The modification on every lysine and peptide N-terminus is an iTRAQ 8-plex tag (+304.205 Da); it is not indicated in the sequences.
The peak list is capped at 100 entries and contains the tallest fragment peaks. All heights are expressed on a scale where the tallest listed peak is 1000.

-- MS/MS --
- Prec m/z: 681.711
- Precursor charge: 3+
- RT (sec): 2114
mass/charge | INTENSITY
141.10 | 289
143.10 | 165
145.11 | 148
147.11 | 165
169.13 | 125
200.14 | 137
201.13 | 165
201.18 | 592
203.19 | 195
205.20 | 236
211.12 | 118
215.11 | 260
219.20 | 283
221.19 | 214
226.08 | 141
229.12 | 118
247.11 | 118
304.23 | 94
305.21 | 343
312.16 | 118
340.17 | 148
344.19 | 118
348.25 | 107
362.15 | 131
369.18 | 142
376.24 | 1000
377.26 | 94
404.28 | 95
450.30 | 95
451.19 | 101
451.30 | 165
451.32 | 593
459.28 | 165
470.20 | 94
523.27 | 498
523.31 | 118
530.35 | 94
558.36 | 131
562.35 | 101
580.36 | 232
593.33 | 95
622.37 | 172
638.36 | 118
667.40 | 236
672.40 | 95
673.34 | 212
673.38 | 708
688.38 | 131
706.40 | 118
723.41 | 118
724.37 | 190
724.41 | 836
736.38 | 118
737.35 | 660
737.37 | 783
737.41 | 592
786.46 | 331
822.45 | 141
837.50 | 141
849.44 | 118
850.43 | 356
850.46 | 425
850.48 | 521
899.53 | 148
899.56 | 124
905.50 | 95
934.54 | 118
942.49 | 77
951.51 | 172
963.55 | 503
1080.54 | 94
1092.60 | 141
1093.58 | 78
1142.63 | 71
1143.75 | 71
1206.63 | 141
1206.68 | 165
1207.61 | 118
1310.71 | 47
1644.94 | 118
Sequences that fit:
1) AM[+15.9949]VDIIENLGSEK, secure
Modified residues: oxidation on M2
Chemical formula: C74[13C]14H151N21[15N]2O29S
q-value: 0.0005
Protein: Glycerol-3-phosphate ABC transporter ATP-binding protein (TEU_03475, A0A097QSP4)
Residues the ladder does not order: none
Annotation:
ion	m/z
b1+	376.24
y4+	724.41
b4+	737.37
b4-CH4SO+	673.38
y1+	451.32
b6+	963.55
b2+	523.27
b5+	850.46
intact tag	305.21
b5-CH4SO+	786.46
y3+	667.40
y2+	580.36
y6+	951.51
b3+	622.37
b2-CH4SO+	459.28
y5+	837.50
b7+	1092.60
b8+	1206.63
b3-CH4SO+	558.36
b6-CH4SO+	899.56
y4-H2O+	706.40
y6-NH3+	934.54
a1+	348.25
y2-H2O+	562.35
b1+ 13C	377.26
y7+	1080.54
b7+ 13C	1093.58
b8-CH4SO+	1142.63

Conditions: The sample is from Thermococcus eurythermalis. Cells lysed in urea/thiourea/CHAPS buffer, reduced, alkylated and acetone-precipitated; trypsin digest; 8-plex iTRAQ labelling; SCX fractionation into 20 fractions; nano-LC C18 reversed-phase, TripleTOF 5600, IDA positive mode. Conditions of this sample: strain: A501; material: cells; medium: Thermococcales rich medium; time: mid-exponential phase; mixed conditions: pH 4, pH 7 (control), pH 9; genome: CP008887-CP008888. The protease here was trypsin. The experiment used TripleTOF 5600 as its mass spectrometer.